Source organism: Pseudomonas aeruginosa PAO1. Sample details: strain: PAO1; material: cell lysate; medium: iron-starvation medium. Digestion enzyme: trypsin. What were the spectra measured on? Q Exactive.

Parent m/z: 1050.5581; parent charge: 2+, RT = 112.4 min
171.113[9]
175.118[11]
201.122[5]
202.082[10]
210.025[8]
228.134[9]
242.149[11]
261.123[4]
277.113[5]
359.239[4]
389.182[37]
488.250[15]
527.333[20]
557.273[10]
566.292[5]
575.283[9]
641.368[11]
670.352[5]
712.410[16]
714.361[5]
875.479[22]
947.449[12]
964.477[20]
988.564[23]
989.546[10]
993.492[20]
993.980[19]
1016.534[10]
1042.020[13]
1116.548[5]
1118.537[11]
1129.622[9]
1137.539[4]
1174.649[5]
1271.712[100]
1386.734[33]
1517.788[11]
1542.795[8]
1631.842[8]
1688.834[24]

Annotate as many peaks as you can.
{"y1 +R": 175.118, "y3 +AI": 359.239, "y5 +PA": 527.333, "y6 +N": 641.368, "y7 +A": 712.410, "y8 +Y": 875.479, "y9 +L": 988.564, "y11 +SV": 1174.649, "y12 +P": 1271.712, "y13 +D": 1386.734, "y14 +M": 1517.788, "y15 +N": 1631.842, "y16 +G": 1688.834, "b2 +VA": 171.113, "b7": 714.361, "b6-NH3": 566.292, "precursor-NH3++": 1042.020, "internal-LQ": 242.149}

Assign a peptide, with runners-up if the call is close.
VALQGNMDPSVLYANPAAIR, fairly high, 90%

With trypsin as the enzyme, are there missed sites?
The peptide contains none.